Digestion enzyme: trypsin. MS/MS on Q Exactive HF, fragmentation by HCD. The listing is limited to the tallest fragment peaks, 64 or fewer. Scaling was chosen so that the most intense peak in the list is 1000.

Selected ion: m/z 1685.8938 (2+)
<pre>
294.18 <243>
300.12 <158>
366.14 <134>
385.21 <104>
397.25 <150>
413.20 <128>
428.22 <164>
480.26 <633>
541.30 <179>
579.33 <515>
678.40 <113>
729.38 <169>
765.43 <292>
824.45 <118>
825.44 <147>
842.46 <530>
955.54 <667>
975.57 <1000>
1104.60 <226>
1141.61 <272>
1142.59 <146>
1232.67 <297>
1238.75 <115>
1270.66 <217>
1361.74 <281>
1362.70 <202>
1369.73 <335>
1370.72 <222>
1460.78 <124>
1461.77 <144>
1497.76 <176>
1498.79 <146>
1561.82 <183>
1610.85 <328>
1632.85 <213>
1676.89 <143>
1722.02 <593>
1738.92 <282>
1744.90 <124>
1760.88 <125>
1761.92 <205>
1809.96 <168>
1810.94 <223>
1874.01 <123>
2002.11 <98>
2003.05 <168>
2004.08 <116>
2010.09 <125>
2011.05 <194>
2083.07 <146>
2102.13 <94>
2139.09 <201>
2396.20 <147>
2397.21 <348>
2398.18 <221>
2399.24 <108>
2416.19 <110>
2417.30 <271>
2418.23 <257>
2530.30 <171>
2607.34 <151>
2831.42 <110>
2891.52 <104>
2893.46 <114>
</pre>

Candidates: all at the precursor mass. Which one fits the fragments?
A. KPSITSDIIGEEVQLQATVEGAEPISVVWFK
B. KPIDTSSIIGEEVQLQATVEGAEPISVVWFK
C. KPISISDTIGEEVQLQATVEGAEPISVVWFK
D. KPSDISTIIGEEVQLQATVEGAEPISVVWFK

Answer: D

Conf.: 99%
Fragment matches: 294.18 = y2, 300.12 = internal PSD, 397.25 = internal PISV, 413.20 = internal PSDI, 428.22 = b4, 480.26 = y3, 541.30 = b5, 579.33 = y4, 678.40 = y5, 729.38 = b7, 765.43 = y6, 824.45 = b8-H2O, 825.44 = b8-NH3, 842.46 = b8, 955.54 = b9, 975.57 = y8, 1104.60 = y9, 1141.61 = b11, 1232.67 = y11, 1270.66 = b12, 1369.73 = b13, 1460.78 = y13, 1461.77 = y13 iso1, 1497.76 = b14, 1561.82 = y14, 1610.85 = b15, 1632.85 = y15, 1676.89 = precursor-H2O++, 1738.92 = b16, 1809.96 = b17, 1874.01 = y17, 2010.09 = b19, 2139.09 = b20, 2396.20 = b23, 2397.21 = b23 iso1, 2399.24 = y22-NH3, 2891.52 = b28